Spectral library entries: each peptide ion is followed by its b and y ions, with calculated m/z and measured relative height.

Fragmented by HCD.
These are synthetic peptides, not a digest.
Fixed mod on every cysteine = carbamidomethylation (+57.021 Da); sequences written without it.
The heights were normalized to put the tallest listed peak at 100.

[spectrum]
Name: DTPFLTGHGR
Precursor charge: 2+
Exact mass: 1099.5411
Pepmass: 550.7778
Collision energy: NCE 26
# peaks
[175.119, 1] = y1|[217.082, 5] = b2|[232.140, 1] = y2|[314.135, 1] = b3|[320.680, 1] = y6(2+)|[369.199, 1] = y3|[394.214, 2] = y7(2+)|[426.221, 7] = y4
[442.741, 100] = y8(2+)|[461.203, 3] = b4|[493.264, 6] = y9(2+)|[527.268, 16] = y5|[574.287, 2] = b5|[640.353, 12] = y6|[675.335, 1] = b6|[787.421, 7] = y7
[869.415, 1] = b8|[884.474, 17] = y8|[926.437, 1] = b9

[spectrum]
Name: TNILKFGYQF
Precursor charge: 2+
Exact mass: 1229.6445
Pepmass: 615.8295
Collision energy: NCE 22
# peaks
[166.086, 21] = y1|[216.098, 100] = b2|[294.145, 14] = y2|[329.182, 53] = b3|[442.266, 18] = b4|[451.742, 1] = y7(2+)|[457.208, 3] = y3|[469.261, 3] = b8(2+)
[508.284, 4] = y8(2+)|[514.230, 2] = y4|[533.290, 22] = b9(2+)|[565.306, 2] = y9(2+)|[570.361, 3] = b5|[661.298, 9] = y5|[717.429, 3] = b6|[774.451, 3] = b7
[789.393, 21] = y6|[902.477, 42] = y7|[937.514, 12] = b8|[1015.561, 23] = y8|[1065.573, 8] = b9|[1129.604, 1] = y9

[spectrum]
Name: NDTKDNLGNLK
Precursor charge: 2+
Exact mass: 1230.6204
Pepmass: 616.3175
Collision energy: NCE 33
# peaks
[147.113, 32] = y1|[230.077, 48] = b2|[260.197, 23] = y2|[331.125, 14] = b3|[374.240, 9] = y3|[429.701, 2] = b8(2+)|[431.261, 35] = y4|[451.259, 20] = y8(2+)
[459.220, 2] = b4|[486.723, 3] = b9(2+)|[501.783, 91] = y9(2+)|[543.265, 3] = b10(2+)|[544.345, 15] = y5|[559.296, 30] = y10(2+)|[574.247, 8] = b5|[658.388, 30] = y6
[688.290, 6] = b6|[773.415, 100] = y7|[801.374, 7] = b7|[858.395, 7] = b8|[901.510, 45] = y8|[972.438, 14] = b9|[1002.558, 30] = y9|[1085.522, 6] = b10
[1117.585, 4] = y10

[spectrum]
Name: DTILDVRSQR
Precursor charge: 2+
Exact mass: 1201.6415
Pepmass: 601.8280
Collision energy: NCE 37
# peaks
[175.119, 17] = y1|[217.082, 14] = b2|[303.178, 2] = y2|[323.193, 100] = y5(2+)|[330.166, 6] = b3|[380.707, 5] = y6(2+)|[390.210, 9] = y3|[437.249, 4] = y7(2+)
[493.791, 6] = y8(2+)|[544.315, 46] = y9(2+)|[546.311, 1] = y4|[558.277, 2] = b5|[645.379, 4] = y5|[657.345, 1] = b6|[760.406, 4] = y6|[813.446, 5] = b7
[873.490, 3] = y7|[900.479, 1] = b8|[986.574, 1] = y8|[1028.537, 2] = b9

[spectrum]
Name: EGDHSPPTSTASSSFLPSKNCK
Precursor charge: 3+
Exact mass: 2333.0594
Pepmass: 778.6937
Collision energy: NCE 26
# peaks
[147.113, 3] = y1|[367.187, 17] = y6(2+)|[421.186, 8] = y3|[423.729, 11] = y7(2+)|[439.157, 12] = b4|[526.189, 24] = b5|[540.733, 8] = b11(2+)|[540.779, 4] = y9(2+)
[584.249, 14] = b12(2+)|[627.811, 9] = y11(2+)|[636.313, 5] = y5|[733.366, 100] = y6|[801.358, 8] = b16(2+)|[846.450, 23] = y7|[856.420, 6] = y16(2+)|[904.946, 73] = y17(2+)
[948.462, 25] = y18(2+)|[993.519, 11] = y8|[1074.505, 4] = y20(2+)|[1080.551, 6] = y9|[1167.583, 8] = y10|[1254.615, 11] = y11|[1325.652, 4] = y12|[1341.555, 5] = b14

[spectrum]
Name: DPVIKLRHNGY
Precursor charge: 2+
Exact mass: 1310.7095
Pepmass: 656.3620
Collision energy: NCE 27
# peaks
[182.081, 8] = y1|[213.087, 4] = b2|[312.155, 17] = b3|[353.146, 2] = y3|[425.239, 6] = b4|[444.246, 1] = y7(2+)|[480.293, 1] = b8(2+)|[490.204, 3] = y4
[500.788, 9] = y8(2+)|[537.314, 4] = b9(2+)|[550.322, 5] = y9(2+)|[565.825, 3] = b10(2+)|[598.849, 100] = y10(2+)|[646.306, 6] = y5|[666.419, 2] = b6|[759.390, 11] = y6
[822.520, 2] = b7|[887.485, 18] = y7|[1000.569, 10] = y8|[1099.637, 2] = y9

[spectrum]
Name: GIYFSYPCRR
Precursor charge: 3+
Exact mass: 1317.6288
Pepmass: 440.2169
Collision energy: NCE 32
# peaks
[171.113, 7] = b2|[175.119, 12] = y1|[294.655, 8] = y4(2+)|[331.220, 1] = y2|[334.176, 1] = b3|[376.187, 5] = y5(2+)|[419.703, 29] = y6(2+)|[491.251, 1] = y3
[493.237, 54] = y7(2+)|[574.769, 100] = y8(2+)|[588.303, 5] = y4|[751.367, 1] = y5|[838.399, 3] = y6

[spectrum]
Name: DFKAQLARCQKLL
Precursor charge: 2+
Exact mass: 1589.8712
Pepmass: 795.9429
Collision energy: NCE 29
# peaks
[132.102, 1] = y1|[245.186, 3] = y2|[263.103, 3] = b2|[373.281, 8] = y3|[391.198, 4] = b3|[462.235, 17] = b4|[501.340, 1] = y4|[545.777, 1] = b9(2+)
[590.293, 7] = b5|[600.848, 2] = y10(2+)|[609.806, 7] = b10(2+)|[661.370, 3] = y5|[664.895, 17] = y11(2+)|[673.854, 80] = b11(2+)|[703.377, 6] = b6|[730.396, 100] = b12(2+)
[738.429, 24] = y12(2+)|[774.414, 4] = b7|[817.471, 8] = y6|[888.508, 14] = y7|[930.516, 5] = b8|[1001.592, 12] = y8|[1090.546, 2] = b9|[1129.651, 14] = y9
[1200.688, 19] = y10|[1218.605, 7] = b10|[1328.783, 1] = y11|[1346.700, 1] = b11

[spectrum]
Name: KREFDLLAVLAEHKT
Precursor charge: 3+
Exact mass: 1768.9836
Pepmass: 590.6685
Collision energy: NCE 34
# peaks
[120.066, 15] = y1|[248.160, 26] = y2|[285.203, 6] = b2|[293.153, 3] = y5(2+)|[338.674, 45] = b5(2+)|[349.695, 18] = y6(2+)|[385.219, 66] = y3|[395.216, 67] = b6(2+)
[399.229, 11] = y7(2+)|[414.246, 2] = b3|[434.748, 7] = y8(2+)|[451.758, 44] = b7(2+)|[487.277, 53] = b8(2+)|[514.262, 18] = y4|[536.811, 24] = b9(2+)|[561.314, 11] = b4
[585.299, 81] = y5|[593.353, 13] = b10(2+)|[676.341, 82] = b5|[698.383, 93] = y6|[789.425, 100] = b6|[797.452, 48] = y7|[825.970, 3] = b14(2+)|[868.489, 60] = y8
[902.509, 33] = b7|[973.547, 71] = b8|[981.573, 8] = y9|[1072.615, 22] = b9|[1385.779, 3] = b12

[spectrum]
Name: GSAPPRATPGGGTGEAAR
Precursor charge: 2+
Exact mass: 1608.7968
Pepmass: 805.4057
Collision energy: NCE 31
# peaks
[175.119, 87] = y1|[317.193, 89] = y3|[566.305, 15] = b6|[697.860, 100] = y15(2+)|[718.348, 14] = y8|[718.350, 14] = b17(2+)|[872.422, 75] = y10|[973.470, 19] = y11
[1044.507, 23] = y12|[1293.618, 62] = b15|[1435.692, 38] = b17

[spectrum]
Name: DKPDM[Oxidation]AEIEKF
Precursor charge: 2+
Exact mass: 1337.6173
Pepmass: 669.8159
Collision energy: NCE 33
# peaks
[166.086, 34] = y1|[244.129, 51] = b2|[294.181, 100] = y2|[341.182, 4] = b3|[402.166, 4] = b7(2+)|[423.224, 20] = y3|[456.209, 10] = b4|[536.308, 13] = y4
[548.255, 79] = y9(2+)|[587.276, 7] = b10(2+)|[603.244, 2] = b5|[612.302, 14] = y10(2+)|[665.350, 13] = y5|[674.281, 15] = b6|[736.388, 10] = y6|[803.324, 33] = b7
[883.423, 13] = y7|[916.408, 19] = b8|[998.450, 10] = y8|[1045.451, 22] = b9|[1095.503, 63] = y9

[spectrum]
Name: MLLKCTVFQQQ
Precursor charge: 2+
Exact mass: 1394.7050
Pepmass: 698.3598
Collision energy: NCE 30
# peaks
[147.076, 100] = y1|[245.132, 85] = b2|[275.135, 59] = y2|[358.216, 18] = b3|[403.194, 12] = y3|[423.732, 9] = b7(2+)|[550.262, 9] = y4|[561.296, 9] = b9(2+)
[646.341, 23] = b5|[747.389, 20] = b6|[846.458, 58] = b7|[993.526, 26] = b8|[1038.504, 19] = y8|[1121.585, 20] = b9|[1151.588, 27] = y9

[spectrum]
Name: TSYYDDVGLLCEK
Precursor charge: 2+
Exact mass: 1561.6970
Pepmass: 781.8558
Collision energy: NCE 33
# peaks
[147.113, 32] = y1|[189.087, 31] = b2|[276.155, 13] = y2|[352.150, 16] = b3|[436.186, 69] = y3|[549.270, 57] = y4|[662.354, 21] = y5|[719.376, 100] = y6
[818.444, 44] = y7|[933.471, 36] = y8|[1048.498, 76] = y9|[1211.561, 47] = y10|[1374.625, 14] = y11